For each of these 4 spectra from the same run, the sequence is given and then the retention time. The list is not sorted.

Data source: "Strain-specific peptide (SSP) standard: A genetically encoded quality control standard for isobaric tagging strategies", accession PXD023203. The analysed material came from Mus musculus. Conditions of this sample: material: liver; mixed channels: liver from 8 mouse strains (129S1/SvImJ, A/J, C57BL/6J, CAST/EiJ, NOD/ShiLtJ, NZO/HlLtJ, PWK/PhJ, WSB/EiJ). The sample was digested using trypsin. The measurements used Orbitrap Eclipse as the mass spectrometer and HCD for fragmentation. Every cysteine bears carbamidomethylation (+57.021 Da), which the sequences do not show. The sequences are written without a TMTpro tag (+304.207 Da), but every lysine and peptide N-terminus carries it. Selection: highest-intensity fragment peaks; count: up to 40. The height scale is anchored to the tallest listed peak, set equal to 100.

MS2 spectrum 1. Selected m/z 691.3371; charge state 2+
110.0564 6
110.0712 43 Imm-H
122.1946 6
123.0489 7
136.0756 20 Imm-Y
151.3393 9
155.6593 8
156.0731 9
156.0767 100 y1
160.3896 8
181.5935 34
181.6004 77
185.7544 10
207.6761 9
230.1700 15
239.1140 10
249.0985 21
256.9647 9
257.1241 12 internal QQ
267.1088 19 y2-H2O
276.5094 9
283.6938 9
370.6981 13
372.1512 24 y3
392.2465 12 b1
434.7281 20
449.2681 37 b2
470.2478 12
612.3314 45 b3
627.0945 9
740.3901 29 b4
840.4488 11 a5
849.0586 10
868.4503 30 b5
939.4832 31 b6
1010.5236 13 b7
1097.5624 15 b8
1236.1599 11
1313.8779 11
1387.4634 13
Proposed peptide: SGYQQAASEH [99%]
RT (min): 6.6

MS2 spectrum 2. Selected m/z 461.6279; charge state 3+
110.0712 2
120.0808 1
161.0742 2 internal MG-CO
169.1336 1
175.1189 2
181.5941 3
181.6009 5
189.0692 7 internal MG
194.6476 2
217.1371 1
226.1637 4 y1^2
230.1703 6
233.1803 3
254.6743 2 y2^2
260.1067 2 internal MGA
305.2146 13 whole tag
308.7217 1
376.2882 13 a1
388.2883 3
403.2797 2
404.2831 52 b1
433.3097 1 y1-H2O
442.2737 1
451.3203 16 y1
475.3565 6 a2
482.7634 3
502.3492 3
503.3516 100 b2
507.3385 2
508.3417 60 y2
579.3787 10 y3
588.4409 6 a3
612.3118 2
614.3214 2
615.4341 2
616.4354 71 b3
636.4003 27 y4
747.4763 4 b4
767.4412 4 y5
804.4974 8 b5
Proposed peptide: VVIMGAGK [99%]
RT (min): 73.3

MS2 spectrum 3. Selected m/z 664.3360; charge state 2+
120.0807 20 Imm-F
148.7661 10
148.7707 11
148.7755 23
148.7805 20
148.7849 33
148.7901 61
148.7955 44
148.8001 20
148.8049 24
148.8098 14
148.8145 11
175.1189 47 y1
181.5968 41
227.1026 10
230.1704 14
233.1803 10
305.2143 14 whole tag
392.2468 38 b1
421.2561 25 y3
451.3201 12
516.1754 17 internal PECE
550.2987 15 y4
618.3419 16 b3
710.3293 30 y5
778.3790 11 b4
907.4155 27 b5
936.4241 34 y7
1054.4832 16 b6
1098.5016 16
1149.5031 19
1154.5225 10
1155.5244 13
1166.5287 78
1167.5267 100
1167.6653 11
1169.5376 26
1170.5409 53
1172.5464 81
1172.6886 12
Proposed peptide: SPECEFVR [99%]
RT (min): 32.4

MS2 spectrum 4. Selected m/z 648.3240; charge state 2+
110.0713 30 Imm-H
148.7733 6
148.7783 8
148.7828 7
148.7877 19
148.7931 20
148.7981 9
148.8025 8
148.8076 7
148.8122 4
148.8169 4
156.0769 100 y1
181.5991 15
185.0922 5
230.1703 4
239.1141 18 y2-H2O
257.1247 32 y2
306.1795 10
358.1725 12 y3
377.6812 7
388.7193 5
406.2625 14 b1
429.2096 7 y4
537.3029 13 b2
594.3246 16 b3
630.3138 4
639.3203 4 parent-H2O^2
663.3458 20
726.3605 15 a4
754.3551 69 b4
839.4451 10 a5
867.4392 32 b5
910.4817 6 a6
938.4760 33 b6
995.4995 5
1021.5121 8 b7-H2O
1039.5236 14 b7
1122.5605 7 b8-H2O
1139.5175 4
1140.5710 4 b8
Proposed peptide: TMGCLATTH [99%]
RT (min): 29.8